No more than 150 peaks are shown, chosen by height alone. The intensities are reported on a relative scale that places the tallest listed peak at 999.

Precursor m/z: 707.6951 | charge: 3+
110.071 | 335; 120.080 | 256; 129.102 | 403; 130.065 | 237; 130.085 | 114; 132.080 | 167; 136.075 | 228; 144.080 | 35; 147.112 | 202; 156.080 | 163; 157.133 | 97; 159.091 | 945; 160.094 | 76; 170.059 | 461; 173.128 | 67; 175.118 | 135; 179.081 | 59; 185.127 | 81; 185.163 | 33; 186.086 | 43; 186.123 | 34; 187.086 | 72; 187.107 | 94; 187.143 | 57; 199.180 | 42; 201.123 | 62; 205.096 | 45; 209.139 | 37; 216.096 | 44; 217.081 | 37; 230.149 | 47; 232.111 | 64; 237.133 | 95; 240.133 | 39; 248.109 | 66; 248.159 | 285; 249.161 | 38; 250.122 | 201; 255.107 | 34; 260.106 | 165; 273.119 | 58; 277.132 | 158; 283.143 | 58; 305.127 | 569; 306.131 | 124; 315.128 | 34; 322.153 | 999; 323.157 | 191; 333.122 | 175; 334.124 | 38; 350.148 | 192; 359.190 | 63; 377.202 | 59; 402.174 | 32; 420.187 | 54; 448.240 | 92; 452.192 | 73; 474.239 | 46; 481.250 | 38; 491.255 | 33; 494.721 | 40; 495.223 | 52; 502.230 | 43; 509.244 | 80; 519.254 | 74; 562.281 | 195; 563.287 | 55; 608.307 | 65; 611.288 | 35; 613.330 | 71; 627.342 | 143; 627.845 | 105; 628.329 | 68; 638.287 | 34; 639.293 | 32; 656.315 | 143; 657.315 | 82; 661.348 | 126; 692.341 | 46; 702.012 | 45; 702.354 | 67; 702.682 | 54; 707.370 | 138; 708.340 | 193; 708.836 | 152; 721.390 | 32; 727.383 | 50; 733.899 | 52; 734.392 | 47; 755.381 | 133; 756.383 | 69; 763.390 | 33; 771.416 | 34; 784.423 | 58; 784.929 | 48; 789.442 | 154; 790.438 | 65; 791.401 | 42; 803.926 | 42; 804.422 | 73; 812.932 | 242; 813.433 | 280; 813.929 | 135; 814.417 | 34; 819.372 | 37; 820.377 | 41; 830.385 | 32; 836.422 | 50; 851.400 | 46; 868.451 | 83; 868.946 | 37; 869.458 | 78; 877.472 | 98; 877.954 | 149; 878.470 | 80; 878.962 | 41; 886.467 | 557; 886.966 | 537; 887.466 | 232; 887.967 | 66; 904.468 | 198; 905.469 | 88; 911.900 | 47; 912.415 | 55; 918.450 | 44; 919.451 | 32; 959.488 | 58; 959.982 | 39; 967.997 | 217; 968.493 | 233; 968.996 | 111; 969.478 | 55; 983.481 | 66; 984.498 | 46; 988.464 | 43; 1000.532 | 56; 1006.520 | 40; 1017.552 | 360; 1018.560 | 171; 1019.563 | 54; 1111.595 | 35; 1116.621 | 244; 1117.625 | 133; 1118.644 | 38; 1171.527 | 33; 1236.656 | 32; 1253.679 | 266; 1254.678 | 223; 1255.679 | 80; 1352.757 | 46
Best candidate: WYFGTNVHVIDKVNAETK
Probability correct: 99%
Competing matches: none in contention
Modified residues: none
Calculated monoisotopic mass: 2120.0691 Da
Precursor mass error: -2.6 ppm
Matched intensity: 61%
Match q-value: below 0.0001
Precursor neutral mass: 2120.063 Da
Order taken from the database: none
Fragment annotation:
* 110.071 = imm(H)
* 120.080 = imm(F)
* 129.102 = y1-H2O
* 130.085 = y1-NH3
* 136.075 = imm(Y)
* 147.112 = y1
* 159.091 = imm(W)
* 160.094 = imm(W) isotope
* 186.086 = int NA
* 205.096 = int FG
* 209.139 = int VH-CO
* 216.096 = int TN
* 230.149 = y2-H2O
* 237.133 = int VH
* 248.159 = y2
* 249.161 = y2 isotope
* 255.107 = int GTN-H2O
* 273.119 = int GTN
* 315.128 = int NAE
* 322.153 = a2
* 323.157 = a2 isotope
* 350.148 = b2
* 359.190 = y3-H2O
* 377.202 = y3
* 420.187 = int FGTN
* 448.240 = y4
* 494.721 = b8-NH3++
* 562.281 = y5
* 563.287 = y5 isotope
* 627.342 = y11++
* 627.845 = y11++ isotope
* 661.348 = y6
* 702.012 = prec-NH3+++
* 733.899 = y13++
* 784.423 = y14++
* 784.929 = y14++ isotope
* 789.442 = y7
* 803.926 = y15-H2O++
* 804.422 = y15-NH3++
* 812.932 = y15++
* 813.433 = y15++ isotope
* 813.929 = y15++ 2nd isotope
* 877.954 = y16-NH3++
* 886.467 = y16++
* 886.966 = y16++ isotope
* 887.466 = y16++ 2nd isotope
* 887.967 = y16++ 3rd isotope
* 904.468 = y8
* 905.469 = y8 isotope
* 959.488 = y17-NH3++
* 959.982 = y17-NH3++ isotope
* 967.997 = y17++
* 968.493 = y17++ isotope
* 968.996 = y17++ 2nd isotope
* 1000.532 = y9-NH3
* 1017.552 = y9
* 1018.560 = y9 isotope
* 1019.563 = y9 2nd isotope
* 1116.621 = y10
* 1117.625 = y10 isotope
* 1236.656 = y11-NH3
* 1253.679 = y11
* 1254.678 = y11 isotope
* 1255.679 = y11 2nd isotope
* 1352.757 = y12

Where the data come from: The protease here was trypsin. Instrument: Orbitrap Exploris 480, HCD.